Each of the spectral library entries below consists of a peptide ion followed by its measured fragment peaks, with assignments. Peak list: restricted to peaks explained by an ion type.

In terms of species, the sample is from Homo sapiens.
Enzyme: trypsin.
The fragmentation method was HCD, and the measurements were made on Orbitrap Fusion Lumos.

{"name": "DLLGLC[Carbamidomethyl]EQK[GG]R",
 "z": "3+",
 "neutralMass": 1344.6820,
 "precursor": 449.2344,
 "mz": [133.043, 143.117, 171.112, 175.119, 201.123, 229.118, 262.087, 284.195, 290.081, 400.227, 417.257, 417.698, 474.241, 545.318, 657.330, 672.339, 674.359, 834.389, 947.471, 1004.492],
 "intensity": [8, 19, 9, 14, 100, 22, 4, 5, 5, 4, 8, 16, 7, 18, 5, 5, 31, 36, 4, 12],
 "annotation": ["Imm-C(cam)", "internal LG-28", "internal LG", "y1", "a2", "b2", "internal C[Carbamidomethyl]E-28", "internal LLG", "internal C[Carbamidomethyl]E", "y2-17", "y2", "y5^2", "y6^2", "y3", "y4-17", "b6", "y4", "y5", "y6", "y7"]}
Confidence: 0.99